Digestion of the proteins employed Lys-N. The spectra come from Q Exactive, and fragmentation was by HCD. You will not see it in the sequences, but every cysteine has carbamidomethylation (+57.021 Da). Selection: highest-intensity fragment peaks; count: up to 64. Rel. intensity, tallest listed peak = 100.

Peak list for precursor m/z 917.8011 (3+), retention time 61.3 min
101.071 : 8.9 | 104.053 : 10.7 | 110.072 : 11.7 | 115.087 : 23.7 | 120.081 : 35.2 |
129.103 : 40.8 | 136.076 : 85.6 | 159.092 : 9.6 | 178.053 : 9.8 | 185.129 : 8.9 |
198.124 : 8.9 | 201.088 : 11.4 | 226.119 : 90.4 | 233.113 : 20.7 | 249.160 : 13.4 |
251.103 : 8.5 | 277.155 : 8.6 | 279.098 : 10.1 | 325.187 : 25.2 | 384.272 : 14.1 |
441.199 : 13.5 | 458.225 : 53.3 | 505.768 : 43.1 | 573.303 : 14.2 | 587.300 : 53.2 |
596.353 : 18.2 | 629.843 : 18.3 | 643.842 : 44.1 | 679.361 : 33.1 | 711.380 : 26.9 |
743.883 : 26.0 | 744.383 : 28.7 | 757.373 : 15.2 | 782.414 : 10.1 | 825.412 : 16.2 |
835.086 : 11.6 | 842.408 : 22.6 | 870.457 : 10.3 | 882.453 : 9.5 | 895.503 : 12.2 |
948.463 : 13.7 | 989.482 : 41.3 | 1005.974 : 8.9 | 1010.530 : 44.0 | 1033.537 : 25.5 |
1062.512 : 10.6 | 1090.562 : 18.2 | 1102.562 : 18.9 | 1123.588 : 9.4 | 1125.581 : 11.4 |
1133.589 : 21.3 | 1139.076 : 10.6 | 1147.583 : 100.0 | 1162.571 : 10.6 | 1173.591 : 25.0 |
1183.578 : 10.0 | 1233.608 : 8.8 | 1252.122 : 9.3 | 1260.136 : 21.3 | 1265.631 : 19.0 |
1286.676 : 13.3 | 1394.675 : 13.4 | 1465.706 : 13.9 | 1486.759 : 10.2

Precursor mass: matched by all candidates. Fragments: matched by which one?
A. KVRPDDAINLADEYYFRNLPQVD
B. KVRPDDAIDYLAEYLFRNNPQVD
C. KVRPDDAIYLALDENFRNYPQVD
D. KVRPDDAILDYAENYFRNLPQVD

Candidate B. The counts of b and y ions that match are 9 for A, 27 for B, 9 for C and 17 for D.

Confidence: 99%
Fragment matches: 233.11 is y2, 458.23 is y4, 842.41 is y7, 989.48 is y8, 1102.56 is y9, 1265.63 is y10, 1394.68 is y11, 1465.71 is y12, 384.27 is b3, 596.35 is b5, 711.38 is b6, 782.41 is b7, 895.50 is b8, 1010.53 is b9, 505.77 is b9++, 1173.59 is b10, 587.30 is b10++, 1286.68 is b11, 643.84 is b11++, 679.36 is b12++, 1486.76 is b13, 743.88 is b13++, 825.41 is b14++, 1033.54 is b17++, 1090.56 is b18++, 1147.58 is b19++, 1260.14 is b21++, 441.20 is y4-NH3, 1139.08 is b19-NH3++, 185.13 is int(AI), 198.12 is int(PQ-CO), 201.09 is int(AE), 226.12 is int(PQ), 249.16 is int(YL-CO), 251.10 is int(DY-CO), 277.16 is int(YL), 279.10 is int(DY), 325.19 is int(PQV), 101.07 is immonium Q, 120.08 is immonium F, 136.08 is immonium Y, 744.38 is b13++ 13C